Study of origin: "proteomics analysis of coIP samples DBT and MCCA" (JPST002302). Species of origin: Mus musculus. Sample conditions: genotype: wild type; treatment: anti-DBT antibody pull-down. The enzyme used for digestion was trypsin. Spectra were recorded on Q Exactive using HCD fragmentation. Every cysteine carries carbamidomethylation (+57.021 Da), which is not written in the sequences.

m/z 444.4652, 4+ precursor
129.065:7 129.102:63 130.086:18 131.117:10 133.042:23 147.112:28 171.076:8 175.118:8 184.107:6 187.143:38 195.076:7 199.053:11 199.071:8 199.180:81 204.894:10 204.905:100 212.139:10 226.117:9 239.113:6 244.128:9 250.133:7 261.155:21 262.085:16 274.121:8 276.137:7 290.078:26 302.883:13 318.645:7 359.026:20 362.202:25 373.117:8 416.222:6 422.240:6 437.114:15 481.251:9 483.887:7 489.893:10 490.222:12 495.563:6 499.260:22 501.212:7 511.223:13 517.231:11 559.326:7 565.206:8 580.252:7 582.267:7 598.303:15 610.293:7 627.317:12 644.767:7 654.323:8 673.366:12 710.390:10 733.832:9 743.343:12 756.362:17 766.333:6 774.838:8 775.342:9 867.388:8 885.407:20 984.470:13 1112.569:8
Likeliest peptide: LICEM[+15.9949]KVEEQHTNK (99%)
PTMs: oxidation on M5
Monoisotopic mass: 1773.8390 Da
Explained intensity: 46%
Fragment matches:
129.065 7 ?
129.102 63 y1-H2O
130.086 18 y1-NH3
131.117 10 ?
133.042 23 imm. C(cam)
147.112 28 y1
171.076 8 ?
175.118 8 ?
184.107 6 ?
187.143 38 ?
195.076 7 ?
199.053 11 ?
199.071 8 ?
199.180 81 a2
204.894 10 ?
204.905 100 ?
212.139 10 ?
226.117 9 ?
239.113 6 ?
244.128 9 y2-NH3
250.133 7 y4^2
261.155 21 y2
262.085 16 ?
274.121 8 ?
276.137 7 ?
290.078 26 ?
302.883 13 ?
318.645 7 ?
359.026 20 ?
362.202 25 y3
373.117 8 ?
416.222 6 ?
422.240 6 ?
437.114 15 internal CEM[+15.9949]
481.251 9 y4-H2O
483.887 7 ?
489.893 10 ?
490.222 12 ?
495.563 6 ?
499.260 22 y4
501.212 7 ?
511.223 13 ?
517.231 11 ?
559.326 7 ?
565.206 8 internal CEM[+15.9949]K
580.252 7 ?
582.267 7 ?
598.303 15 ?
610.293 7 y5-NH3
627.317 12 y5
644.767 7 ?
654.323 8 ?
673.366 12 ?
710.390 10 ?
733.832 9 ?
743.343 12 ?
756.362 17 y6
766.333 6 y12-NH3^2
774.838 8 y12^2
775.342 9 y12^2 iso1
867.388 8 y7-H2O
885.407 20 y7
984.470 13 y8
1112.569 8 y9